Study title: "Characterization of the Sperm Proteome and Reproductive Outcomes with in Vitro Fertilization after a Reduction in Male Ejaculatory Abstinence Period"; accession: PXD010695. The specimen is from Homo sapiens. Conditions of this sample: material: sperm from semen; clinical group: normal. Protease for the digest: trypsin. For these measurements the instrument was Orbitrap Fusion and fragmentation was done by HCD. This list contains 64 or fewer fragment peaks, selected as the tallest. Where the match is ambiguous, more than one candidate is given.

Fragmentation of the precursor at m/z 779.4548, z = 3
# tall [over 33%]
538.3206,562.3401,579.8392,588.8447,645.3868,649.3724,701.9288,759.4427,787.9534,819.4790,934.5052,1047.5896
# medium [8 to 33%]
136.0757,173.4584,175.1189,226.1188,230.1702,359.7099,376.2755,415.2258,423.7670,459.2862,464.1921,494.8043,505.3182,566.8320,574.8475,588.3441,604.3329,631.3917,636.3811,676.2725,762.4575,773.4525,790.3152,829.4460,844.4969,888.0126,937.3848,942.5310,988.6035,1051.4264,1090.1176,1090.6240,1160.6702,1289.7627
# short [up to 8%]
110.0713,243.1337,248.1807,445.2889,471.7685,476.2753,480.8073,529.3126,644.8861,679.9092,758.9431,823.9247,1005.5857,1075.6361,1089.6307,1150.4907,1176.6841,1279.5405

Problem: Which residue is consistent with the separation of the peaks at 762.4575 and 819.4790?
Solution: Taking the difference yields 57.0215, in agreement with glycine (G), residue mass 57.0215.

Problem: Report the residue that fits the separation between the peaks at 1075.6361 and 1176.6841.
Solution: Observed 101.0480, residue mass 101.0477, matched to threonine (T).

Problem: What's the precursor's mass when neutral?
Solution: 2335.343 Da [(m/z − 1.00728) × 3].

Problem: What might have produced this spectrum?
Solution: (tmt)-K(tmt)MQAASTLIDGLSGEK(tmt) - very high

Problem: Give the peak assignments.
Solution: 376.2755 y1, 505.3182 y2, 562.3401 y3, 649.3724 y4, 762.4575 y5, 819.4790 y6, 934.5052 y7, 1047.5896 y8, 1160.6702 y9, 423.7670 b3 2+, 459.2862 b4 2+, 988.6035 b5, 494.8043 b5 2+, 1075.6361 b6, 538.3206 b6 2+, 1176.6841 b7, 588.8447 b7 2+, 1289.7627 b8, 645.3868 b8 2+, 701.9288 b9 2+, 759.4427 b10 2+, 787.9534 b11 2+, 844.4969 b12 2+, 888.0126 b13 2+, 529.3126 b6-H2O 2+, 579.8392 b7-H2O 2+, 636.3811 b8-H2O 2+, 773.4525 precursor-H2O 3+, 230.1702 whole tag

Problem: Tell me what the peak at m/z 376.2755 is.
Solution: mz=376.2755; ion=y1; description=the last residue (K), charge 1+

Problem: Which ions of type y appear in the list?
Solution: y1, y2, y3, y4, y5, y6, y7, y8 and y9.